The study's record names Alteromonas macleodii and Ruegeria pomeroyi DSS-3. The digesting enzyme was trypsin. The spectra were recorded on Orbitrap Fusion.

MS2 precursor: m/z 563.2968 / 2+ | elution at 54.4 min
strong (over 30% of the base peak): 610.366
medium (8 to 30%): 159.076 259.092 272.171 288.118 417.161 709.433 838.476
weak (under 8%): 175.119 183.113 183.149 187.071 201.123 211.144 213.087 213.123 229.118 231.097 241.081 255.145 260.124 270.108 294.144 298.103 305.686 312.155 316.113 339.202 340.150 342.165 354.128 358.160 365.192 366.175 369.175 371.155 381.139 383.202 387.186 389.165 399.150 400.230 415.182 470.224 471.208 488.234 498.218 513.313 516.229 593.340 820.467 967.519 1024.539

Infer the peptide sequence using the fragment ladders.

The uncharged mass of the precursor at m/z 563.2968 (2+) is 1124.579 Da.

Here is the y series, read from the C-terminus and starting from water plus a proton (19.018):
y1 175.119: +156.101 = R
y2 272.171: +97.052 = P
y3 400.230: +128.059 = Q
y4 513.313: +113.083 = L/I
y5 610.366: +97.053 = P
y6 709.433: +99.067 = V
y7 838.476: +129.043 = E
y8 967.519: +129.043 = E
y9 1024.539: +57.020 = G
Subtract the last y ion from the whole peptide (MH+): 101.05 = T

b ladder, read from the N-terminal end, beginning with a proton (1.007):
b2 159.076: +158.069 = perhaps A + S, or G + T (order unknown)
b3 288.118: +129.042 = E
b4 417.161: +129.043 = E
b5 516.229: +99.068 = V

Record: peptide TGEEVPIQPR, matched; mass 1124.583 Da, calculated. The mass differences alone cannot distinguish L from I.

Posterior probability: 0.99
Fragment annotation:
mz,ion
159.076,b2
175.119,y1
183.149,internal PI-CO
187.071,internal GE
201.123,internal EV-CO
211.144,internal PI
229.118,internal EV
231.097,internal EE-CO
241.081,internal EE-H2O
255.145,y2-NH3
259.092,internal EE
260.124,a3
270.108,b3-H2O
272.171,y2
288.118,b3
298.103,internal GEE-H2O
305.686,y5++
316.113,internal GEE
339.202,internal PIQ
340.150,internal EEV-H2O
358.160,internal EEV
383.202,y3-NH3
389.165,a4
399.150,b4-H2O
400.230,y3
415.182,internal GEEV
417.161,b4
488.234,a5
498.218,b5-H2O
513.313,y4
516.229,b5
593.340,y5-NH3
610.366,y5
709.433,y6
820.467,y7-H2O
838.476,y7
967.519,y8
1024.539,y9